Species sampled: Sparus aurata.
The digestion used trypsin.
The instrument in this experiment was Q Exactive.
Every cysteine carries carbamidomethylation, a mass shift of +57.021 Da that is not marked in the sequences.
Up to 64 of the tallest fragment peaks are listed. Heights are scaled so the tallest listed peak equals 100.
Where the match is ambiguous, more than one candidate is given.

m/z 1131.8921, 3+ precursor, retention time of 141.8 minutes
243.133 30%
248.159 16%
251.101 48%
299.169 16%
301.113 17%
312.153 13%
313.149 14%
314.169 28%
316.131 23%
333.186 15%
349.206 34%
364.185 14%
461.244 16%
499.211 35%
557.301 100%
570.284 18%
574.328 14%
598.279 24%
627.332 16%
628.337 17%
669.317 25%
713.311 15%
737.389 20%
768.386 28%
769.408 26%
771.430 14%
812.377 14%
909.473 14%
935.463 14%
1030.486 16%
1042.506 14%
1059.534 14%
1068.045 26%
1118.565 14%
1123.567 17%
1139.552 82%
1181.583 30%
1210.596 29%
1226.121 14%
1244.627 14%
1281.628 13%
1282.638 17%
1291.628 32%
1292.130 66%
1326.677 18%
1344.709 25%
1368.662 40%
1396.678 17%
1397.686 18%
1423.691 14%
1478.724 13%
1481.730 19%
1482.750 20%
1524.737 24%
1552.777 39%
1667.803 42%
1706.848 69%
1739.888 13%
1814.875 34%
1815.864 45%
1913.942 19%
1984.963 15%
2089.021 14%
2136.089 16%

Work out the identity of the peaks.
769.408  y6
1042.506  y9 +SAD
1139.552  y10 +P
570.284  y10^2
1210.596  y11 +A
1281.628  y12 +A
1368.662  y13 +S
1481.730  y14 +I
1552.777  y15 +A
1667.803  y16 +D
1814.875  y17 +F
1913.942  y18 +V
1984.963  y19 +A
1291.628  y25^2
251.101  b2 +SY
364.185  b3 +I
713.311  b6 +EGY
812.377  b7 +V
768.386  y15-NH3^2
1282.638  y25-H2O^2
313.149  internal-PSQ
499.211  internal-PSQAD
598.279  internal-PSQADV
1292.130  y25^2 M+1
1815.864  y17 M+1

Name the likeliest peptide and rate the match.
SYIEGYVPSQADVAVFDAISAAPSADLCHALR
Match probability: 0.90
Other possibilities: nothing close

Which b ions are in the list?
b2, b3, b6 and b7.

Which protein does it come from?
Elongation factor 1-beta (EEF1B2, A0A671YXD7), residues 23 to 54.

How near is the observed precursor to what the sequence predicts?
The calculated m/z equals 1131.8855; accordingly, the error equals +5.8 ppm.